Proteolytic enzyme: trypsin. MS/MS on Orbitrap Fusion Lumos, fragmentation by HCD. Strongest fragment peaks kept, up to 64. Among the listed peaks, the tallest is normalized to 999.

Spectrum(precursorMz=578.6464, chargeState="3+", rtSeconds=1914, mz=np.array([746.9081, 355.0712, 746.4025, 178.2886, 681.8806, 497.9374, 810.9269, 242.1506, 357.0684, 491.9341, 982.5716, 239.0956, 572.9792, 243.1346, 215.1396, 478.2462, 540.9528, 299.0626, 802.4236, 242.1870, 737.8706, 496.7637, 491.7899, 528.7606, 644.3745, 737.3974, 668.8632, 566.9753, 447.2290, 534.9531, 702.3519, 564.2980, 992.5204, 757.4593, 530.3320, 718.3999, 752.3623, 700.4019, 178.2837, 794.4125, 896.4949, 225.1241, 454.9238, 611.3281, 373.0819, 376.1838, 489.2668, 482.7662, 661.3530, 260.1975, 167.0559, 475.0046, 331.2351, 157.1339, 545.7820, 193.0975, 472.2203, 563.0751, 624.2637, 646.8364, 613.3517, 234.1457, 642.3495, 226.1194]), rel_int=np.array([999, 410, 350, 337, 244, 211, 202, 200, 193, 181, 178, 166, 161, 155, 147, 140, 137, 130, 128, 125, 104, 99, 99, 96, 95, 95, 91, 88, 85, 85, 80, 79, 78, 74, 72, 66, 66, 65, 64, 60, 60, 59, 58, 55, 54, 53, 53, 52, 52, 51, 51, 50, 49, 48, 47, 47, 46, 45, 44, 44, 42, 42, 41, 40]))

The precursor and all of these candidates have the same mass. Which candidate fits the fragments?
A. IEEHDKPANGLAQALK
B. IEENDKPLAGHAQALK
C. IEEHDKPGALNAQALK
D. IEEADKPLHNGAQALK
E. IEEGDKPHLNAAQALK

C, which is IEEHDKPGALNAQALK.

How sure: 99%
Fragment assignments: 215.1396 is a2 | 225.1241 is b2-H2O | 226.1194 is int. PGA | 242.1506 is int. GAL | 242.1870 is y2-H2O | 243.1346 is b2 | 260.1975 is y2 | 331.2351 is y3 | 454.9238 is y13(3+) | 478.2462 is int. HDKP | 491.7899 is y10(2+) | 497.9374 is y14(3+) | 530.3320 is y5 | 540.9528 is y15(3+) | 545.7820 is b10(2+) | 613.3517 is y12(2+) | 624.2637 is b5 | 644.3745 is y6 | 681.8806 is y13(2+) | 702.3519 is b13(2+) | 737.3974 is y14-H2O(2+) | 737.8706 is b14(2+) | 746.4025 is y14(2+) | 752.3623 is b6 | 757.4593 is y7 | 794.4125 is b15(2+) | 810.9269 is y15(2+) | 982.5716 is y10